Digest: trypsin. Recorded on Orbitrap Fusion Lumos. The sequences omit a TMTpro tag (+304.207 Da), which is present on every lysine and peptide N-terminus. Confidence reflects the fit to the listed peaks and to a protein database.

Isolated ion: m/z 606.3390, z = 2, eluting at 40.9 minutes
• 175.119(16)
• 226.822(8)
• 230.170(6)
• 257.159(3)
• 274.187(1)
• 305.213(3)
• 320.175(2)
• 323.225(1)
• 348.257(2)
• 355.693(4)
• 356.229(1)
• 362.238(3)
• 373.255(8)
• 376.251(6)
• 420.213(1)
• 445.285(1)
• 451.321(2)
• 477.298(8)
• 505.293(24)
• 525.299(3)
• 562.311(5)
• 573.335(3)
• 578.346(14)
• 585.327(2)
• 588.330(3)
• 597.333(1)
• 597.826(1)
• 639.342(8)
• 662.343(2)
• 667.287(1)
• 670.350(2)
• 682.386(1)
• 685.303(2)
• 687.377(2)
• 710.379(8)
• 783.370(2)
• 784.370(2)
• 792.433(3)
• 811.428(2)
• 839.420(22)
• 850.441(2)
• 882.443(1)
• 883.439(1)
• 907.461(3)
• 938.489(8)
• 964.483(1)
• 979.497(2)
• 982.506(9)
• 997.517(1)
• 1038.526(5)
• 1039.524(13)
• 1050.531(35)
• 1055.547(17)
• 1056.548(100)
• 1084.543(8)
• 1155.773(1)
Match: GYNAEVVR (prob. 99%)
Modifications: only the fixed ones
Calculated mass: 1210.6631 Da
Precursor error: +0.3 ppm
Intensity explained: 25%
Bond coverage: 7 of 7
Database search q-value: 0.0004
Order taken from the database: none
Fragment annotation:
• 175.119(16) "y1"
• 226.822(8) "?"
• 230.170(6) "?"
• 257.159(3) "y2-NH3"
• 274.187(1) "y2"
• 305.213(3) "intact tag"
• 320.175(2) "?"
• 323.225(1) "?"
• 348.257(2) "?"
• 355.693(4) "?"
• 356.229(1) "y3-NH3"
• 362.238(3) "b1"
• 373.255(8) "y3"
• 376.251(6) "?"
• 420.213(1) "?"
• 445.285(1) "?"
• 451.321(2) "?"
• 477.298(8) "?"
• 505.293(24) "?"
• 525.299(3) "b2"
• 562.311(5) "?"
• 573.335(3) "y5"
• 578.346(14) "?"
• 585.327(2) "?"
• 588.330(3) "?"
• 597.333(1) "precursor-H2O++"
• 597.826(1) "precursor-NH3++"
• 639.342(8) "b3"
• 662.343(2) "?"
• 667.287(1) "?"
• 670.350(2) "y6-NH3"
• 682.386(1) "a4"
• 685.303(2) "?"
• 687.377(2) "y6"
• 710.379(8) "b4"
• 783.370(2) "?"
• 784.370(2) "?"
• 792.433(3) "?"
• 811.428(2) "a5"
• 839.420(22) "b5"
• 850.441(2) "y7"
• 882.443(1) "?"
• 883.439(1) "?"
• 907.461(3) "?"
• 938.489(8) "b6"
• 964.483(1) "?"
• 979.497(2) "?"
• 982.506(9) "?"
• 997.517(1) "?"
• 1038.526(5) "?"
• 1039.524(13) "?"
• 1050.531(35) "?"
• 1055.547(17) "?"
• 1056.548(100) "?"
• 1084.543(8) "?"
• 1155.773(1) "?"